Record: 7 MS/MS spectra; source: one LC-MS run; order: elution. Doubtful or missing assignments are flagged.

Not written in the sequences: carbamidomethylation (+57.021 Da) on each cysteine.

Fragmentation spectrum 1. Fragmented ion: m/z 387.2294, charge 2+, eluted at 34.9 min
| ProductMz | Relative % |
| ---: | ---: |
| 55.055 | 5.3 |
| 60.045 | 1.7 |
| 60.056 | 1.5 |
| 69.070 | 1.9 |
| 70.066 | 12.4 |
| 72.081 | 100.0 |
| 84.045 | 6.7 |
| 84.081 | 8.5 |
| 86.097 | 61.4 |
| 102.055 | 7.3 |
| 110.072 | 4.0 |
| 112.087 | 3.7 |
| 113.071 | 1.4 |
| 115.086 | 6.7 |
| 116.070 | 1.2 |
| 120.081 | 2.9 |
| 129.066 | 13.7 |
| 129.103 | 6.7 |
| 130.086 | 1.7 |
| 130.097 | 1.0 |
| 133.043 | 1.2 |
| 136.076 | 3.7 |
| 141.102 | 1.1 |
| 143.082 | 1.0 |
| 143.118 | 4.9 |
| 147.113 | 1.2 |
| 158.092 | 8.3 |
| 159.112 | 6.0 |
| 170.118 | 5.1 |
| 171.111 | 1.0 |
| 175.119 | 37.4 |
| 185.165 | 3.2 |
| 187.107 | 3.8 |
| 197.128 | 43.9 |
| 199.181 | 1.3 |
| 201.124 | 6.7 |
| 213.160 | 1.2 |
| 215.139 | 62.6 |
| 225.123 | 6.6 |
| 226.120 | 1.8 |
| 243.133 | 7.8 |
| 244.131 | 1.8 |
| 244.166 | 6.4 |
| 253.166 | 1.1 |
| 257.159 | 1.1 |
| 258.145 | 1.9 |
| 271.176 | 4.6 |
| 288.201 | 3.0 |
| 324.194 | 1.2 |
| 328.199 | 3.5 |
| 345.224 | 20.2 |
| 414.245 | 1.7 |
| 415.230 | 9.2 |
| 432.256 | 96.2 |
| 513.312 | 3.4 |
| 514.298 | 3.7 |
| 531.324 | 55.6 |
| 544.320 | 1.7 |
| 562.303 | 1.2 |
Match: IVESGIR, less likely or VIESGIR, less likely
More than one sequence is compatible with the scan.
Annotation (first sequence): {"175.12": "y1 +R", "288.20": "y2 +I", "345.22": "y3 +G", "432.26": "y4 +S", "213.16": "b2 +IV", "158.09": "y1-NH3", "271.18": "y2-NH3", "328.20": "y3-NH3", "414.25": "y4-H2O", "415.23": "y4-NH3", "324.19": "b3-H2O", "185.17": "a2", "143.12": "internal GI-CO", "171.11": "internal GI", "258.15": "internal SGI", "60.05": "imm(S)", "72.08": "imm(V)", "84.05": "imm(E-H2O)", "86.10": "imm(L/I)", "102.06": "imm(E)", "112.09": "imm(R-NH3)"}

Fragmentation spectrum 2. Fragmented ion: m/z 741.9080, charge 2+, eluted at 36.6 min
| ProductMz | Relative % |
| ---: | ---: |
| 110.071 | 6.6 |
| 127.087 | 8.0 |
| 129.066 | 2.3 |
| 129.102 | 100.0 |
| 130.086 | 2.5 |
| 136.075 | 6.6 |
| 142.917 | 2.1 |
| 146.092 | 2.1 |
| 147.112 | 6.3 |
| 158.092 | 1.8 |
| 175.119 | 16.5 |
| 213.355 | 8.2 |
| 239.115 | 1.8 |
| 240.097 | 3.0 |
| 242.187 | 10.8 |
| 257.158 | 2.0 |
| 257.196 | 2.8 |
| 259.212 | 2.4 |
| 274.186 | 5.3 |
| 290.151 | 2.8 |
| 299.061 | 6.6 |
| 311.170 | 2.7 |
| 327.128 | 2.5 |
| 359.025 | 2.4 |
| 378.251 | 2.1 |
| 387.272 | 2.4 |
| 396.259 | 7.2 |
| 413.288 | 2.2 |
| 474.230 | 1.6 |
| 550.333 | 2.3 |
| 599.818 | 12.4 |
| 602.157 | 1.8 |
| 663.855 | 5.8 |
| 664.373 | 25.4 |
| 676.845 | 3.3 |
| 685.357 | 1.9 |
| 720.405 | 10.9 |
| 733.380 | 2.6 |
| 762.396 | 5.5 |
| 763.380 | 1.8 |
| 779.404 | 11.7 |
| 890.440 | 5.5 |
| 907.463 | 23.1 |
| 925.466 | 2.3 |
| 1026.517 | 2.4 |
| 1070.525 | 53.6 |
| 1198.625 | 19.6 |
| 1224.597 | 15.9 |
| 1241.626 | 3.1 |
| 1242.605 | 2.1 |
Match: LKK[Carbamyl]YQDNYIVR, about even or LK[Carbamyl]KYQDNYIVR, less likely or [Carbamyl]-LKKYQDNYIVR, less likely
Localization is not certain.
From protein: phosphoenolpyruvate carboxykinase (GTP) (DPMN_174514, A0A9D4E6I1); Residues: 87-97
Annotation (first sequence): {"175.12": "y1 +R", "274.19": "y2 +V", "387.27": "y3 +I", "550.33": "y4 +Y", "664.37": "y5 +N", "779.40": "y6 +D", "907.46": "y7 +Q", "1070.53": "y8 +Y", "1241.63": "y9 +K[Carbamyl]", "685.36": "y10(2+) +K", "242.19": "b2 +LK", "413.29": "b3 +K[Carbamyl]", "158.09": "y1-NH3", "257.16": "y2-NH3", "890.44": "y7-NH3", "1224.60": "y9-NH3", "676.85": "y10-NH3(2+)", "396.26": "b3-NH3", "136.08": "imm(Y)"}

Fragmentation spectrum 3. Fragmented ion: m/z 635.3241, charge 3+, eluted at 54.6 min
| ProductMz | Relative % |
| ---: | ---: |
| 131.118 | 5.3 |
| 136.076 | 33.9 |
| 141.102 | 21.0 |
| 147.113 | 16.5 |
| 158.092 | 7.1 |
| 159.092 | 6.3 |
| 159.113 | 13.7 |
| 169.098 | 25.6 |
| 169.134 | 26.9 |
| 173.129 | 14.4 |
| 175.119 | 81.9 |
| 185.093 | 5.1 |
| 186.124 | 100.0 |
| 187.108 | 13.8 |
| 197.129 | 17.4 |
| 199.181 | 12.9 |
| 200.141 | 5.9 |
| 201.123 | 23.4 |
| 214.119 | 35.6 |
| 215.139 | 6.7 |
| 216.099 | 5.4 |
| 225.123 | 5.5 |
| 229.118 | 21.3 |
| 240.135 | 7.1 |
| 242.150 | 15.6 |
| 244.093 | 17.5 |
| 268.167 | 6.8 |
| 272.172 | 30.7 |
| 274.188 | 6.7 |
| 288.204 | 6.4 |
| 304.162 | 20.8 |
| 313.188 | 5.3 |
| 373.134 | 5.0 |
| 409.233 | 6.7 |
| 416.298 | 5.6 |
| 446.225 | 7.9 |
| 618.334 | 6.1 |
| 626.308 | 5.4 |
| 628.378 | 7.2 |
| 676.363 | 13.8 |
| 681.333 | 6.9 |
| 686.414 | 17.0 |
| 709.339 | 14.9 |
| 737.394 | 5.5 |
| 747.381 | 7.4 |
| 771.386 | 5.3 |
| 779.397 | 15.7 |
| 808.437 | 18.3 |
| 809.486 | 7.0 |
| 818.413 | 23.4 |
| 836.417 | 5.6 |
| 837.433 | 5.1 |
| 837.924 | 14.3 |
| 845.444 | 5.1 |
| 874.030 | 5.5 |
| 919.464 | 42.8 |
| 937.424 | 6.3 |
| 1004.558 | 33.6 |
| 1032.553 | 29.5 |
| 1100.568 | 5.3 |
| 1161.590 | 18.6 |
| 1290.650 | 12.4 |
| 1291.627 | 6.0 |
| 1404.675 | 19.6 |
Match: NVVSVNEELTAEEWKR at M+1, almost certain
Mods: none; From protein: Kinesin-like protein (DPMN_149554, A0A9D4FG70); Residues: 340-355
Annotation: {"175.12": "y1 +R", "618.33": "y4 +EWK", "747.38": "y5 +E", "818.41": "y6 +A", "919.46": "y7 +T", "1032.55": "y8 +L", "1161.59": "y9 +E", "1404.68": "y11 +NE", "214.12": "b2 +NV", "313.19": "b3 +V", "158.09": "y1-NH3", "836.42": "y14-H2O(2+)", "186.12": "a2", "373.13": "internal NEE", "159.09": "imm(W)"}

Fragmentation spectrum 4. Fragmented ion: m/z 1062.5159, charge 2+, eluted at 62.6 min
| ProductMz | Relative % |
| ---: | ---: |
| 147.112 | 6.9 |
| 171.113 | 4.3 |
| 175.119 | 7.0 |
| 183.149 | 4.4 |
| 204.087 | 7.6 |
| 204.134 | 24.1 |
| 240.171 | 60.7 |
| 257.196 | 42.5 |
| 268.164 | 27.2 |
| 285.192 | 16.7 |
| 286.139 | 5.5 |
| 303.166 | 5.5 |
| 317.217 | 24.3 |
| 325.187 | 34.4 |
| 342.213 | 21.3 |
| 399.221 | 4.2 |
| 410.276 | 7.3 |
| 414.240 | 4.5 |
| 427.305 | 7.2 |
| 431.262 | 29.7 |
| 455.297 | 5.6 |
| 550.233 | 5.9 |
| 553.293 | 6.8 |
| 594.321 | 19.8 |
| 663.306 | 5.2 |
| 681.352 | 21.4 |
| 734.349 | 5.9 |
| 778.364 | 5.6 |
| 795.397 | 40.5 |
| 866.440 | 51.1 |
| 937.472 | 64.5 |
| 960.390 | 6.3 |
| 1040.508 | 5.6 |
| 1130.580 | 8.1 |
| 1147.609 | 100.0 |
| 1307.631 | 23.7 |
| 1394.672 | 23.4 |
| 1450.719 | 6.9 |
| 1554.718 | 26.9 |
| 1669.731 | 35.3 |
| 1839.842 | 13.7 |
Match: K[Carbamyl]IGIDCSCPIAANSYNLGK, more likely than not or [Carbamyl]-KIGIDCSCPIAANSYNLGK, less likely
Localization is not certain.
From protein: MD-2-related lipid-recognition domain-containing protein (DPMN_108049, A0A9D4K845); Residues: 148-166
Annotation (first sequence): {"147.11": "y1 +K", "204.13": "y2 +G", "317.22": "y3 +L", "431.26": "y4 +N", "594.32": "y5 +Y", "681.35": "y6 +S", "795.40": "y7 +N", "866.44": "y8 +A", "937.47": "y9 +A", "1147.61": "y11 +PI", "1307.63": "y12 +C", "1394.67": "y13 +S", "1669.73": "y15 +DC", "1839.84": "y17 +GI", "285.19": "b2 +K[Carbamyl]I", "342.21": "b3 +G", "455.30": "b4 +I", "778.36": "y7-NH3", "1130.58": "y11-NH3", "268.16": "b2-NH3", "325.19": "b3-NH3", "553.29": "b5-NH3", "960.39": "b8-NH3", "257.20": "a2", "427.31": "a4", "171.11": "internal IG", "286.14": "internal GID", "399.22": "internal IGID"}

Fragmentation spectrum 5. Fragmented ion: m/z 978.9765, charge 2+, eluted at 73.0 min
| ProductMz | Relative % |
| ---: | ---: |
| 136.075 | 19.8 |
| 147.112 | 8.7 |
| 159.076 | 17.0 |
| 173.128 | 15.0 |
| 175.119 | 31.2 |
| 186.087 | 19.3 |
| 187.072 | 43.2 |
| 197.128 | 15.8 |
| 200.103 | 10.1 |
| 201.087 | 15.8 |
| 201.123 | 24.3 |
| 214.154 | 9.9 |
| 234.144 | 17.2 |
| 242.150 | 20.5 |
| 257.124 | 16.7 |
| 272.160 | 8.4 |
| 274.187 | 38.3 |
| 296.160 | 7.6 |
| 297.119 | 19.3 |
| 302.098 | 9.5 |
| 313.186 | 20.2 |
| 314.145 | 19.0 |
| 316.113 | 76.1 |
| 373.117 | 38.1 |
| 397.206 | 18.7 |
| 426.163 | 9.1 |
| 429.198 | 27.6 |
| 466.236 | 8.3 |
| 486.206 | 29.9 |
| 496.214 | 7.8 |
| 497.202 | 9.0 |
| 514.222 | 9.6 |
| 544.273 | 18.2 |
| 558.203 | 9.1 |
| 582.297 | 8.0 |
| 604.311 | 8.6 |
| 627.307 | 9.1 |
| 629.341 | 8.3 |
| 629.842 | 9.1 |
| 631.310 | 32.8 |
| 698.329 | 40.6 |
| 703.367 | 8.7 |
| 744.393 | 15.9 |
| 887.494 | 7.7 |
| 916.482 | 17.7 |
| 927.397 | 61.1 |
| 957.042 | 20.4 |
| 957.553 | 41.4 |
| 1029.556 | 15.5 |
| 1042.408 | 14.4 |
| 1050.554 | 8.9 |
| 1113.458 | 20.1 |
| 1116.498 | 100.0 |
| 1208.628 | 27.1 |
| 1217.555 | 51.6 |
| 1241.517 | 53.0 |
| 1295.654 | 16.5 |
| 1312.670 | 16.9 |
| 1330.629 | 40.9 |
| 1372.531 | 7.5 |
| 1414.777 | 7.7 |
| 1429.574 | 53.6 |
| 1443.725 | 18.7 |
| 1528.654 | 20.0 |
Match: SLAFDQSGTYLAVAGSDVR, highly likely
Mods: none; Mass error: -10.4 ppm; From protein: Pre-mRNA-processing factor 19 (DPMN_011832, A0A9D4N2C9); Residues: 445-463
Annotation: {"175.12": "y1 +R", "274.19": "y2 +V", "604.31": "y6", "703.37": "y7 +V", "887.49": "y9 +LA", "1050.55": "y10 +Y", "1208.63": "y12 +GT", "1295.65": "y13 +S", "201.12": "b2 +SL", "272.16": "b3 +A", "173.13": "a2", "136.08": "imm(Y)"}

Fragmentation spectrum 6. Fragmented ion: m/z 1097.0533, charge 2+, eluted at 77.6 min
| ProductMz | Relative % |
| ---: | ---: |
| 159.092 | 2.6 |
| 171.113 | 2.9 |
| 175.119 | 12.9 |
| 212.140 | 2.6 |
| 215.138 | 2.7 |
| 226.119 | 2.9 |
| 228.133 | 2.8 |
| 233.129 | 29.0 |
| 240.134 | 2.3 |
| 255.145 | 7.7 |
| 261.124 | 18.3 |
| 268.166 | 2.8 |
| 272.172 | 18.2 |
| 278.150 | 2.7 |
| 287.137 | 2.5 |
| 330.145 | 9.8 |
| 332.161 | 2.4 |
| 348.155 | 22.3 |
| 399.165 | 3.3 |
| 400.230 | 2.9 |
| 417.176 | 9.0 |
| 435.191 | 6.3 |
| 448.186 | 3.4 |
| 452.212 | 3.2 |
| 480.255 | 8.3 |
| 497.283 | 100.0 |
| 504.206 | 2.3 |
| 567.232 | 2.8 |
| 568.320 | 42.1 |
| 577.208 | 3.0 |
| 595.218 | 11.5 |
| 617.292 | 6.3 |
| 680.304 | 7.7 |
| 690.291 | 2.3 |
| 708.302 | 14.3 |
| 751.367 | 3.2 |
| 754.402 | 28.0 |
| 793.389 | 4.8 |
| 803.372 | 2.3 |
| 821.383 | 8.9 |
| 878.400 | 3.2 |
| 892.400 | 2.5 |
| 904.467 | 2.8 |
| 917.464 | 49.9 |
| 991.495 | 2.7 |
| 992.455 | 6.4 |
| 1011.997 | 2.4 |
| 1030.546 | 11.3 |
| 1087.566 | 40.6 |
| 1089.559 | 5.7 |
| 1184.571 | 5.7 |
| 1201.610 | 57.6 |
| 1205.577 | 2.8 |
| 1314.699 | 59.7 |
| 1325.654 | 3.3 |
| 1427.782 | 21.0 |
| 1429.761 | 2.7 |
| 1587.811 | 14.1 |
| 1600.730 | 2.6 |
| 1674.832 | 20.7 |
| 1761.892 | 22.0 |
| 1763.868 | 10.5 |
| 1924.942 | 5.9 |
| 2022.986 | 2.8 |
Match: VAPYSSCIINGIYWAPGAPR at M+1, almost certain
Mods: only the fixed ones
Annotation: {"175.12": "y1 +R", "272.17": "y2 +P", "400.23": "y4 +GA", "497.28": "y5 +P", "568.32": "y6 +A", "754.40": "y7 +W", "917.46": "y8 +Y", "1030.55": "y9 +I", "1087.57": "y10 +G", "1201.61": "y11 +N", "1314.70": "y12 +I", "1427.78": "y13 +I", "1587.81": "y14 +C", "1674.83": "y15 +S", "1924.94": "y17 +YS", "171.11": "b2 +VA", "268.17": "b3 +P", "878.40": "b8", "991.50": "b9 +I", "255.15": "y2-NH3", "480.26": "y5-NH3", "226.12": "internal APG", "228.13": "internal IN", "233.13": "internal PY-CO", "261.12": "internal PY", "330.15": "internal PYS-H2O", "332.16": "internal APY", "348.16": "internal PYS", "435.19": "internal PYSS", "448.19": "internal SSCI", "595.22": "internal PYSSC", "708.30": "internal PYSSCI", "159.09": "imm(W)"}

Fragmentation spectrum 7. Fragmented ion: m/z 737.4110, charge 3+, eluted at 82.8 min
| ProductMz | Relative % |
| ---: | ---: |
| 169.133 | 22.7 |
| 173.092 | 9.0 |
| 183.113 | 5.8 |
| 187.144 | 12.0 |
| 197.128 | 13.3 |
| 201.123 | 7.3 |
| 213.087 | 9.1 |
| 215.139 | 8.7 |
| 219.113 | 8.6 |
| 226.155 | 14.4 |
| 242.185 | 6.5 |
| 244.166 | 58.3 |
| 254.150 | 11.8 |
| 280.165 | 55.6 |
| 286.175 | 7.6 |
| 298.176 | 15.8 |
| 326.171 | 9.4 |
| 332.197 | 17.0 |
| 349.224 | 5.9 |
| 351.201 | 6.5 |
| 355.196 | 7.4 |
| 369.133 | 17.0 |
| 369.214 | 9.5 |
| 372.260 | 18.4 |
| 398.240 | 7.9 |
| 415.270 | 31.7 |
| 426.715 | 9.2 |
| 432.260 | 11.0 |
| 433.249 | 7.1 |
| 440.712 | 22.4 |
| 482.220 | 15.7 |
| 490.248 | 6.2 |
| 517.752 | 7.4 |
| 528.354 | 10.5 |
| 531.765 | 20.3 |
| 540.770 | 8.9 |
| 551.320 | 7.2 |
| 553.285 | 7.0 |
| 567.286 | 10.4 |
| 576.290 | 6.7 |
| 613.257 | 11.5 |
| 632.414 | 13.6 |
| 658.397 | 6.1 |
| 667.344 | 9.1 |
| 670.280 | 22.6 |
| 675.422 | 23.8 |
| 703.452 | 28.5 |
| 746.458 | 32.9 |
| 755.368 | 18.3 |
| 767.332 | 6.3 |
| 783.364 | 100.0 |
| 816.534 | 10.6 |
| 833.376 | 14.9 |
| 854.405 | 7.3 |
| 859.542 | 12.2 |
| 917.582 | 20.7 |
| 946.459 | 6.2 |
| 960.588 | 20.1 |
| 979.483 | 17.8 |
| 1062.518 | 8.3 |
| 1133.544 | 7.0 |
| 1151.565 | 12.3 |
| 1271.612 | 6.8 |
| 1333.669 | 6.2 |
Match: ACHLMGLPVTAVTLAFLK[Carbamyl]PK, highly likely
Mods: carbamylation on K18; Mass error: -0.2 ppm; From protein: Myosin motor domain-containing protein (DPMN_026642, A0A9D4RDQ0); Residues: 282-301
Annotation: {"244.17": "y2 +PK", "415.27": "y3 +K[Carbamyl]", "528.35": "y4 +L", "675.42": "y5 +F", "746.46": "y6 +A", "859.54": "y7 +L", "960.59": "y8 +T", "369.13": "b3 +ACH", "482.22": "b4 +L", "613.26": "b5 +M", "670.28": "b6 +G", "783.36": "b7 +L", "440.71": "b8(2+) +P", "979.48": "b9 +V", "490.25": "b9(2+)", "540.77": "b10(2+) +T", "1151.57": "b11 +A", "576.29": "b11(2+)", "226.16": "y2-H2O", "398.24": "y3-NH3", "658.40": "y5-NH3", "1062.52": "b10-H2O", "531.77": "b10-H2O(2+)", "1133.54": "b11-H2O", "567.29": "b11-H2O(2+)", "1333.67": "b13-H2O", "667.34": "b13-H2O(2+)", "755.37": "a7", "169.13": "internal PV-CO", "173.09": "internal TA", "183.11": "internal VT-H2O", "187.14": "internal TL-CO", "197.13": "internal PV", "201.12": "internal VT", "215.14": "internal TL", "219.11": "internal AF", "280.17": "internal PVT-H2O", "286.18": "internal TLA", "298.18": "internal PVT", "332.20": "internal LAF", "369.21": "internal PVTA", "432.26": "internal FLK[Carbamyl]"}

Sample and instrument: Origin (species): Dreissena polymorpha. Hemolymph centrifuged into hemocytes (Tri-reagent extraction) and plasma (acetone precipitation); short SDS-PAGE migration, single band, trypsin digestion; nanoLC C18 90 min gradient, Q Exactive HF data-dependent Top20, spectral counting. The protease used was trypsin. The instrument in this experiment was Q Exactive HF.